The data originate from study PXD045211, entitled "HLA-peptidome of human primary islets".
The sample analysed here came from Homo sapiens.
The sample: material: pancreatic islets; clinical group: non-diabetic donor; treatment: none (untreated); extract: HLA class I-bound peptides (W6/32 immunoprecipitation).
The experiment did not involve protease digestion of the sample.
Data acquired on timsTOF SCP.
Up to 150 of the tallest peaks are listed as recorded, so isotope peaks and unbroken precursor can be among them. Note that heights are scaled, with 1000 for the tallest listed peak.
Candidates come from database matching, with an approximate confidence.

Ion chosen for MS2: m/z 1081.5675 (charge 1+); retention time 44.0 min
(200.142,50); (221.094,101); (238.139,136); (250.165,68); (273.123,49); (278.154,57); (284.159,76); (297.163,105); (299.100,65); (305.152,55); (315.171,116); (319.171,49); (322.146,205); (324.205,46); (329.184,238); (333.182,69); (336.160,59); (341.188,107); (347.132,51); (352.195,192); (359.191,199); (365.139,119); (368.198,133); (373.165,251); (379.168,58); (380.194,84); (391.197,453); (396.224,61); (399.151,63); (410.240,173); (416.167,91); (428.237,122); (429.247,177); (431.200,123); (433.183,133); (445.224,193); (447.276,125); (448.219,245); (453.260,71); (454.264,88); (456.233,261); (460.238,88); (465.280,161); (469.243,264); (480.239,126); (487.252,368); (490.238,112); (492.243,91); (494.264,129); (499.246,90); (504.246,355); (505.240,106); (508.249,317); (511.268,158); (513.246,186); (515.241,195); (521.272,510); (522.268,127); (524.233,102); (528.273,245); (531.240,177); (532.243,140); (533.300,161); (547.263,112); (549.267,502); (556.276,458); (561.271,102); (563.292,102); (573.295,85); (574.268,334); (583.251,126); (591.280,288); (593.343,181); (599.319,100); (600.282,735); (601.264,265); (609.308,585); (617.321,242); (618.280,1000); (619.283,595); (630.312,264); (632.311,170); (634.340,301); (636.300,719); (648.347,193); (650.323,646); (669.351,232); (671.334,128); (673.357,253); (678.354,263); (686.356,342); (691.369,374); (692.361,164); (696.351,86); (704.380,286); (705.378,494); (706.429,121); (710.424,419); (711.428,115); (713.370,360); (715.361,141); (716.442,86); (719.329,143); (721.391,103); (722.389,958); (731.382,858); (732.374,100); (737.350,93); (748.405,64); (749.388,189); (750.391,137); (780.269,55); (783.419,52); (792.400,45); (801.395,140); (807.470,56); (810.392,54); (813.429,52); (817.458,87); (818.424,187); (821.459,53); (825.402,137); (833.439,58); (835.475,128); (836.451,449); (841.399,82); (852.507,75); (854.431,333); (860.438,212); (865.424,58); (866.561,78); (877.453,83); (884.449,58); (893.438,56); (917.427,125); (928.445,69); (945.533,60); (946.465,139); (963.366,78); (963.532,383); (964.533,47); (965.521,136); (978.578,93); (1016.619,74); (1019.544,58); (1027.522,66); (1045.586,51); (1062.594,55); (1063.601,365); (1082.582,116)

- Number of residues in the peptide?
  10 residues.

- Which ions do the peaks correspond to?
  200.142  a2
315.171  y3-H2O
322.146  int(YGT)
329.184  int(SIQ)
333.182  y3
359.191  int(GTSI)
391.197  b3
448.219  b4
521.272  a5
522.268  a5 isotope
533.300  y5
549.267  b5
617.321  y6-NH3
618.280  b6-H2O
619.283  b6-H2O isotope
634.340  y6
636.300  b6
673.357  y7-H2O
691.369  y7
692.361  y7 isotope
721.391  a7
731.382  b7-H2O
732.374  b7-NH3
749.388  b7
750.391  b7 isotope
854.431  y8
877.453  b8
946.465  b9-H2O

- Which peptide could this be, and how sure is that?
  NLYGTSIQSV - very strong, 99%

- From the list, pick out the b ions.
  b3, b4, b5, b6, b7 and b8.

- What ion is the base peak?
  The peak at m/z 618.280 is b6-H2O: the first 6 residues (NLYGTS), charge 1+ after loss of water.

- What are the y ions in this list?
  y3, y5, y6, y7 and y8.